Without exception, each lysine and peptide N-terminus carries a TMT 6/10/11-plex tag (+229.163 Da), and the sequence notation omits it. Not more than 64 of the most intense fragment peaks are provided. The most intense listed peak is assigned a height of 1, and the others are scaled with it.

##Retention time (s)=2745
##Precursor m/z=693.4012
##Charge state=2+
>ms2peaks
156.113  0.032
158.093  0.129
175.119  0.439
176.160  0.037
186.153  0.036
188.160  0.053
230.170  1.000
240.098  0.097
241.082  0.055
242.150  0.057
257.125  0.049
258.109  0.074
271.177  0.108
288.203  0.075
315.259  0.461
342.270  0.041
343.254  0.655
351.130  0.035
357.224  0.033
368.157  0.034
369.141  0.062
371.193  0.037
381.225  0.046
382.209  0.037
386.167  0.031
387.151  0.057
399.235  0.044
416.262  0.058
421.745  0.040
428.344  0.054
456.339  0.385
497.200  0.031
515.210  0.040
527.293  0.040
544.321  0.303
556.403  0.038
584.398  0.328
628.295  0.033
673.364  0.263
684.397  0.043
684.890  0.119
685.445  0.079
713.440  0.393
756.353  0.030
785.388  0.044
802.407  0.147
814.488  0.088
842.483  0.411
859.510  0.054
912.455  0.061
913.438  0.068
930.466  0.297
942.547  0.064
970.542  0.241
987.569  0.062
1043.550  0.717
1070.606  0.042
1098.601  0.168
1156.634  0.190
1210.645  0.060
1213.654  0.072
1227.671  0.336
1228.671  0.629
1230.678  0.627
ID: IIQEEQQLR (99%)
Mods: only the fixed ones; Backbone bonds with an ion: 8 of 8; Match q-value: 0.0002; Protein match: Muscle-specific protein 300 kDa (Msp300, M9MRD1); Position in protein: 8318-8326; Observed mass: 1384.788 Da
Peak identities: 175.119 (y1), 288.203 (y2), 416.262 (y3), 544.321 (y4), 673.364 (y5), 802.407 (y6), 930.466 (y7), 1043.550 (y8), 343.254 (b1), 456.339 (b2), 584.398 (b3), 713.440 (b4), 842.483 (b5), 970.542 (b6), 1098.601 (b7), 158.093 (y1-17), 271.177 (y2-17), 399.235 (y3-17), 527.293 (y4-17), 912.455 (y7-18), 913.438 (y7-17), 315.259 (a1), 428.344 (a2), 556.403 (a3), 685.445 (a4), 814.488 (a5), 942.547 (a6), 1070.606 (a7), 684.397 (parent-18^2+), 684.890 (parent-17^2+), 240.098 (internal QE-18), 242.150 (internal IQ), 257.125 (internal QQ), 258.109 (internal QE), 368.157 (internal EQQ-18), 369.141 (internal QEE-18), 371.193 (internal IQE), 386.167 (internal EQQ), 387.151 (internal QEE), 515.210 (internal QEEQ), 230.170 (cleaved tag)

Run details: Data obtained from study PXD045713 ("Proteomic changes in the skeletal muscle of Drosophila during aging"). Sample: Drosophila melanogaster. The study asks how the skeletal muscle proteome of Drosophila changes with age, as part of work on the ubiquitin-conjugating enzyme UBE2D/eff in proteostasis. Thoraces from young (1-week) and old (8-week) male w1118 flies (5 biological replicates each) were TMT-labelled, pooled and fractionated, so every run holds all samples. Sample details: run type: fraction series; strain: w1118; material: thorax (skeletal muscle), male; mixed conditions: age 1 week and 8 weeks; fraction: 12. Protease for the digest: trypsin. Instrument and fragmentation method: Orbitrap Fusion, HCD.